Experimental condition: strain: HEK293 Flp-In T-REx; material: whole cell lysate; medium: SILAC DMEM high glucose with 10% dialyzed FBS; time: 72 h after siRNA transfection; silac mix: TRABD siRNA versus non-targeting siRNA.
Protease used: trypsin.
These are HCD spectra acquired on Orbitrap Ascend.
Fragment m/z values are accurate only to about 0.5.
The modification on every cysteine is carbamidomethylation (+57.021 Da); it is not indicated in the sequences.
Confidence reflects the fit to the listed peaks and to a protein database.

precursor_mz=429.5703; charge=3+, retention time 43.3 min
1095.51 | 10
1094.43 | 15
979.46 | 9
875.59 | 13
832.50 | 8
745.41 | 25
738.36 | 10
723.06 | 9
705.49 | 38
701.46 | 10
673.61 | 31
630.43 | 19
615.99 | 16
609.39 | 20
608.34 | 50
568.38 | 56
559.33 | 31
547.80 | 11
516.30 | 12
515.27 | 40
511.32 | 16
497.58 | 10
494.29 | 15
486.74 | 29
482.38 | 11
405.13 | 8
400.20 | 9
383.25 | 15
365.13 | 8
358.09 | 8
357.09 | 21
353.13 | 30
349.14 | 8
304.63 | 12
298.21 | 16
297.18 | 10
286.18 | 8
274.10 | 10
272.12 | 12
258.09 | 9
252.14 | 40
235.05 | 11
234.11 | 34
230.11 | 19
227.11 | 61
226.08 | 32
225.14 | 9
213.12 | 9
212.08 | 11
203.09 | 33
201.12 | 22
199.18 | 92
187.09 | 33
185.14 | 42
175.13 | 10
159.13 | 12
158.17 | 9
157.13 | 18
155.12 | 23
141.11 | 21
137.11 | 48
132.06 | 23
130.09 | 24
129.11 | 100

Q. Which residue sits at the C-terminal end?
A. R, that is, arginine.

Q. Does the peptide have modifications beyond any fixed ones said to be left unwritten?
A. Yes, it bears a heavy SILAC label on R13.

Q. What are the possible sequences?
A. AWGPGLHGGIVGR[Label:13C(6)15N(4)] - 99%

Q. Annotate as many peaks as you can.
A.
185.14	y1
511.32	y5
568.38	y6
705.49	y7
353.13	y7²⁺
875.59	y9
486.74	y10²⁺
515.27	y11²⁺
608.34	y12²⁺
258.09	b2
225.14	y2-NH3
494.29	y5-NH3
297.18	b3-H2O
230.11	a2
159.13	imm W